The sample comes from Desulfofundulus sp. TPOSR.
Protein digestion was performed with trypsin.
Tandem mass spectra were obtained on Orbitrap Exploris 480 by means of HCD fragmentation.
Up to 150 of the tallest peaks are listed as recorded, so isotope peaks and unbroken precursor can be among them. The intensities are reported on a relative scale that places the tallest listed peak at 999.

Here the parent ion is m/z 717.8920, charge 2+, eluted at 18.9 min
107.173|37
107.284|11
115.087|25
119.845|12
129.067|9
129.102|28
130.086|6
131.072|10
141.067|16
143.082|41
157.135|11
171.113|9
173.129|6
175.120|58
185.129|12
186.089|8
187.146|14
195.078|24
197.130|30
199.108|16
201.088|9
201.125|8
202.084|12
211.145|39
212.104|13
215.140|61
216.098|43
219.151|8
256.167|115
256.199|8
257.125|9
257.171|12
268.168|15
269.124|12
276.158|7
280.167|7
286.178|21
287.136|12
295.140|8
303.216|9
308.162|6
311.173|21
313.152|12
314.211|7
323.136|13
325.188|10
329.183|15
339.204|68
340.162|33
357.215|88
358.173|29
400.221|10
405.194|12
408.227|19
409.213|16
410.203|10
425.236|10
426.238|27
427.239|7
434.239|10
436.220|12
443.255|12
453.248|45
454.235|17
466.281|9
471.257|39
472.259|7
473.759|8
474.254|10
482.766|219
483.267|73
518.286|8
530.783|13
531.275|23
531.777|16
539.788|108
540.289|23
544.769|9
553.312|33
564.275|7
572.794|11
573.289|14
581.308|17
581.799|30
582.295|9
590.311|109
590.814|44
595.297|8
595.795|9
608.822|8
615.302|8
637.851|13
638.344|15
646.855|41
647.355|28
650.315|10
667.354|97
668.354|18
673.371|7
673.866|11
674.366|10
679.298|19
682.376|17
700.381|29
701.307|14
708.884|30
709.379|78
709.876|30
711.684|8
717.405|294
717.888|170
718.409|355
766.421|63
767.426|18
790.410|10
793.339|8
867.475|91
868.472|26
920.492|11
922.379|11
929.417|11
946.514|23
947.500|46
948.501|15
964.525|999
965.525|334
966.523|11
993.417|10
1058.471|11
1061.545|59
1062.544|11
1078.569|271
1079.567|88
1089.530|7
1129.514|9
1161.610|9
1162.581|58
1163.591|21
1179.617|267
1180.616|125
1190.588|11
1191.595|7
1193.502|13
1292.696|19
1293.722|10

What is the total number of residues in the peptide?
The peptide has 13 residues.

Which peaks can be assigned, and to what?
m/z 175.120: y1
m/z 303.216: y2
m/z 466.281: y3
m/z 553.312: y4
m/z 667.354: y5
m/z 766.421: y6
m/z 867.475: y7
m/z 434.239: y7++
m/z 964.525: y8
m/z 482.766: y8++
m/z 1078.569: y9
m/z 539.788: y9++
m/z 1179.617: y10
m/z 590.311: y10++
m/z 1292.696: y11
m/z 646.855: y11++
m/z 682.376: y12++
m/z 143.082: b2
m/z 256.167: b3
m/z 357.215: b4
m/z 471.257: b5
m/z 425.236: y7-H2O++
m/z 946.514: y8-H2O
m/z 947.500: y8-NH3
m/z 473.759: y8-H2O++
m/z 474.254: y8-NH3++
m/z 1061.545: y9-NH3
m/z 530.783: y9-H2O++
m/z 531.275: y9-NH3++
m/z 1161.610: y10-H2O
m/z 1162.581: y10-NH3
m/z 581.308: y10-H2O++
m/z 581.799: y10-NH3++
m/z 637.851: y11-H2O++
m/z 638.344: y11-NH3++
m/z 673.371: y12-H2O++
m/z 673.866: y12-NH3++
m/z 339.204: b4-H2O
m/z 453.248: b5-H2O
m/z 454.235: b5-NH3
m/z 115.087: a2
m/z 708.884: p-H2O++
m/z 709.379: p-NH3++
m/z 717.888: p++
m/z 157.135: internal-AI-CO
m/z 171.113: internal-PT-CO
m/z 173.129: internal-TV-CO
m/z 185.129: internal-AI
m/z 187.146: internal-IT-CO
m/z 197.130: internal-IT-H2O
m/z 199.108: internal-PT
m/z 201.125: internal-TV
m/z 202.084: internal-NS
m/z 212.104: internal-NP
m/z 215.140: internal-IT
m/z 216.098: internal-TN
m/z 268.168: internal-AIT-H2O
m/z 286.178: internal-AIT
m/z 295.140: internal-TNP-H2O
m/z 311.173: internal-ITN-H2O
m/z 313.152: internal-TNP
m/z 329.183: internal-ITN
m/z 400.221: internal-AITN
m/z 426.238: internal-ITNP
m/z 257.171: b3 iso1
m/z 427.239: internal-ITNP iso1
m/z 472.259: b5 iso1
m/z 483.267: y8++ iso1
m/z 531.777: y9-NH3++ iso1
m/z 540.289: y9++ iso1
m/z 590.814: y10++ iso1
m/z 647.355: y11++ iso1
m/z 668.354: y5 iso1
m/z 674.366: y12-NH3++ iso1
m/z 709.876: p-NH3++ iso1
m/z 767.426: y6 iso1
m/z 868.472: y7 iso1
m/z 948.501: y8-NH3 iso1
m/z 965.525: y8 iso1
m/z 966.523: y8 iso2
m/z 1062.544: y9-NH3 iso1
m/z 1079.567: y9 iso1
m/z 1163.591: y10-NH3 iso1
m/z 1180.616: y10 iso1

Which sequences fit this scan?
AAITNPTVNSYKR
P(correct): 0.99

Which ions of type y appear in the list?
y1, y2, y3, y4, y5, y6, y7, y8, y9, y10, y11 and y12.

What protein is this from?
Glutamine synthetase (SAMN02745219_02635, A0A1M6JKN4, Desulfofundulus thermosubterraneus), residues 285 to 297.

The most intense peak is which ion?
m/z 964.525: y8, the last 8 residues (PTVNSYKR), charge 1+.